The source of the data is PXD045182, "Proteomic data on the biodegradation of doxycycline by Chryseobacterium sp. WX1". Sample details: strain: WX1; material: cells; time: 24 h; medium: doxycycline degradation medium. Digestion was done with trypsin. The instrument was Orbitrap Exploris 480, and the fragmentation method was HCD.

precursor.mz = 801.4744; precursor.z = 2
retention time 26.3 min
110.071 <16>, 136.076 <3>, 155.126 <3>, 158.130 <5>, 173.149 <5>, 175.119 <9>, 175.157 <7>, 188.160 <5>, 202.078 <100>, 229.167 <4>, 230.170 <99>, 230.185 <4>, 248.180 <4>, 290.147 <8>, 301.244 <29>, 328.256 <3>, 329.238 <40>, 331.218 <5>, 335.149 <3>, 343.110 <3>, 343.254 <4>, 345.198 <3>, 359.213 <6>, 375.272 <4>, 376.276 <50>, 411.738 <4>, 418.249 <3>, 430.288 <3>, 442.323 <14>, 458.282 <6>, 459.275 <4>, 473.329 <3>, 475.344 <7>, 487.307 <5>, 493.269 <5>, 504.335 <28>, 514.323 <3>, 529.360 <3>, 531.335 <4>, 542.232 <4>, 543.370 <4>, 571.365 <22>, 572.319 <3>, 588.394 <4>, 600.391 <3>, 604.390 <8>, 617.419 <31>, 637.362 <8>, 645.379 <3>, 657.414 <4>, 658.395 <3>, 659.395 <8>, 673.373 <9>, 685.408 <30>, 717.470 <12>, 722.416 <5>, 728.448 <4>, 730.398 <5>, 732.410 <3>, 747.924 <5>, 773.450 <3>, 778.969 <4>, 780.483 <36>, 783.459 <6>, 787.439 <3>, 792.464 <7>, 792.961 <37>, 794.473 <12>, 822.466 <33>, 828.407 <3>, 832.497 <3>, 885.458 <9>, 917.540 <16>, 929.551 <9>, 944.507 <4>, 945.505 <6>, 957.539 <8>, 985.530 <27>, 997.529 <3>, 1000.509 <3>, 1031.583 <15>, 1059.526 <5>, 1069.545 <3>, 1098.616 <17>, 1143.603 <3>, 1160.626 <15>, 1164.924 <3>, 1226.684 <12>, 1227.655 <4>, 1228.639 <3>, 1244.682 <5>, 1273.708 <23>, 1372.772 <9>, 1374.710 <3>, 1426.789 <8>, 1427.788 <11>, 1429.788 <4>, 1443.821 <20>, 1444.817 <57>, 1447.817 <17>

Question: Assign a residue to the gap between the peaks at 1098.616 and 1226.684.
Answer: Delta = 128.068; match: glutamine (Q) (residue mass 128.059).

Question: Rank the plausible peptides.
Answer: {"[TMT6plex]-VLENHYLQK[TMT6plex]": "99%"}

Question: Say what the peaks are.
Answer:
- 110.071: imm. H
- 136.076: imm. Y
- 230.170: intact tag
- 301.244: a(1)
- 329.238: b(1)
- 376.276: y(1)
- 411.738: b(5)(2+)
- 442.323: b(2)
- 459.275: y(5)(2+)
- 487.307: y(2)-17
- 493.269: b(6)(2+)
- 504.335: y(2)
- 543.370: a(3)
- 571.365: b(3)
- 600.391: y(3)-17
- 617.419: y(3)
- 637.362: y(8)(2+)
- 657.414: a(4)
- 685.408: b(4)
- 780.483: y(4)
- 792.464: prec-18(2+)
- 792.961: prec-17(2+)
- 794.473: a(5)
- 822.466: b(5)
- 917.540: y(5)
- 957.539: a(6)
- 985.530: b(6)
- 1031.583: y(6)
- 1098.616: b(7)
- 1143.603: y(7)-17
- 1160.626: y(7)
- 1226.684: b(8)
- 1273.708: y(8)

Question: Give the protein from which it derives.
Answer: Deoxyuridine 5'-triphosphate nucleotidohydrolase (EU348_01890, A0A411DHZ6, Chryseobacterium indologenes), residues 165 to 173.

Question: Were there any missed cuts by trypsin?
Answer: None were missed.

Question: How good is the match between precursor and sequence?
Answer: Against the calculated m/z of 801.4744, the error is 0.0 ppm.